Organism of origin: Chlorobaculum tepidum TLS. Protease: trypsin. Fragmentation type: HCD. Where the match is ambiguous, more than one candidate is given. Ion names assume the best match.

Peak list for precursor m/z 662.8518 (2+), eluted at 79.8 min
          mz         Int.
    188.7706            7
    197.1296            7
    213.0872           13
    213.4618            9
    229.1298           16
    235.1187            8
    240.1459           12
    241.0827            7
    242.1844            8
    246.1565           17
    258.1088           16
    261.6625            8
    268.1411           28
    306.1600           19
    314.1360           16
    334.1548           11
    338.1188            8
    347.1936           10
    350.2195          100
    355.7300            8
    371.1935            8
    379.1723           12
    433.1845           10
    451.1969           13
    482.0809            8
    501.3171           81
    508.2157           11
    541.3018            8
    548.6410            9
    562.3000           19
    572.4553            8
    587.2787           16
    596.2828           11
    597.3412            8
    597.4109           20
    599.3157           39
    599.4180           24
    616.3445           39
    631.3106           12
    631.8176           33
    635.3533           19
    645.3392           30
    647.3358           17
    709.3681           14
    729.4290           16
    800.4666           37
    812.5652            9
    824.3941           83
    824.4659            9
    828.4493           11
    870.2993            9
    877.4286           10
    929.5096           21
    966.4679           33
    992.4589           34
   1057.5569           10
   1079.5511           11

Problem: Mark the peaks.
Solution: 246.16 (y2 +AR), 501.32 (y5 +AAI), 616.34 (y6 +D), 729.43 (y7 +I), 800.47 (y8 +A), 929.51 (y9 +E), 268.14 (b2 +[Gln->pyro-Glu]-QR), 596.28 (b5 +QEA), 709.37 (b6 +I), 824.39 (b7 +D), 966.47 (b9 +AA), 1079.55 (b10 +I), 229.13 (y2-17), 599.32 (y6-17), 379.17 (b3-17), 508.22 (b4-17), 877.43 (b8-18), 240.15 (a2), 258.11 (internal QE), 371.19 (internal AIDA)

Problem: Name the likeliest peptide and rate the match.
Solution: [Gln->pyro-Glu]-QRQEAIDAAIAR
Confidence: 0.99